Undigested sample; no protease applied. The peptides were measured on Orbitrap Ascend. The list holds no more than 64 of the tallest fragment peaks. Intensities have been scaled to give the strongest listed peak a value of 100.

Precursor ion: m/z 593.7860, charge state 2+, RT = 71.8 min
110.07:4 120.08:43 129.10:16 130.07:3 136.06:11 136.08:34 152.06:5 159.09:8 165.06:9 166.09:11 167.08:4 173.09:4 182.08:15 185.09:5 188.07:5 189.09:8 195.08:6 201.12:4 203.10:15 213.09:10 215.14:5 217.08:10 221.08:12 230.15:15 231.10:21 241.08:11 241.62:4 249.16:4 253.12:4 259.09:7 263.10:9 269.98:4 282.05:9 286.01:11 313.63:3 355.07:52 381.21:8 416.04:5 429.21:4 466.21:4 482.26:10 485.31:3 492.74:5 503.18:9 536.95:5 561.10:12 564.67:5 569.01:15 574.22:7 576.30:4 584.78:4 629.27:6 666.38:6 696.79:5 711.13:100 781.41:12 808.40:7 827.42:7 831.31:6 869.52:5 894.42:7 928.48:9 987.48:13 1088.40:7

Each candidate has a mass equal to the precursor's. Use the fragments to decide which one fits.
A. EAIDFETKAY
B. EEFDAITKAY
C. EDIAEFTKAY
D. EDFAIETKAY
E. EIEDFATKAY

B, sequence EEFDAITKAY.

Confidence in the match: 99%
Annotation: 182.08 is y1; 253.12 is y2; 381.21 is y3; 482.26 is y4; 666.38 is y6; 781.41 is y7; 928.48 is y8; 259.09 is b2; 241.08 is b2-H2O; 503.18 is b4-H2O; 574.22 is b5-H2O; 987.48 is b9-H2O; 231.10 is a2; 584.78 is p-H2O 2+; 120.08 is imm(F); 136.08 is imm(Y)